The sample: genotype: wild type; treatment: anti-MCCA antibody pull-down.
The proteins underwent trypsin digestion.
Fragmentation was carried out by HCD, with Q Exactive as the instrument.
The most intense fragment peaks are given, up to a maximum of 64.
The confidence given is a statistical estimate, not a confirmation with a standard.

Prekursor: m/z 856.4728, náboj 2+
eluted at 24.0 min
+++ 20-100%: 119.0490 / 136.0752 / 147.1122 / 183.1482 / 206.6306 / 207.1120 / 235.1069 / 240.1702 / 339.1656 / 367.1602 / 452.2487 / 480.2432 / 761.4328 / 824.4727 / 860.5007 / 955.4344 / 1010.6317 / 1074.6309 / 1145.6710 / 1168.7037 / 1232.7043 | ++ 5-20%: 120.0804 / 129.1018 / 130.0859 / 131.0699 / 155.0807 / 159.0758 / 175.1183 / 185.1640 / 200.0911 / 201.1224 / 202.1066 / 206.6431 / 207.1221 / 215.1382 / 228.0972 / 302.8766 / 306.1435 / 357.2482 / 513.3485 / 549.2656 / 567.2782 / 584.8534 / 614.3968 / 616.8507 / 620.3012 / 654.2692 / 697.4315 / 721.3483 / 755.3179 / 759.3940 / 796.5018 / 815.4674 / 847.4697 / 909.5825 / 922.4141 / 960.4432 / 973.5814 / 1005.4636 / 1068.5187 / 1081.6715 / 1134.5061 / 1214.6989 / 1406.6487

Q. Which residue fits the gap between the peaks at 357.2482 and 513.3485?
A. Measured gap 156.1003 versus residue mass 156.1011: a match to arginine (R).

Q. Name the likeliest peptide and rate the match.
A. [Gln->pyro-Glu]-QTGPISATLVM[Oxidation]TRPIK
How sure: high

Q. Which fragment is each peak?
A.
129.1018  y1-H2O
130.0859  y1-NH3
147.1122  y1
339.1656  a4
357.2482  y3
367.1602  b4
452.2487  a5
480.2432  b5
513.3485  y4
549.2656  b6-H2O
567.2782  b6
584.8534  y11-CH4SO 2+
614.3968  y5
616.8507  y11 2+
620.3012  b7-H2O
697.4315  y6-CH4SO
721.3483  b8-H2O
761.4328  y6
796.5018  y7-CH4SO
824.4727  p-CH4SO 2+
847.4697  p-H2O 2+
860.5007  y7
909.5825  y8-CH4SO
973.5814  y8
1010.6317  y9-CH4SO
1074.6309  y9
1081.6715  y10-CH4SO
1145.6710  y10
1168.7037  y11-CH4SO
1214.6989  y11-H2O
1232.7043  y11

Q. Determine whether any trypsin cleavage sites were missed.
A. No site was missed.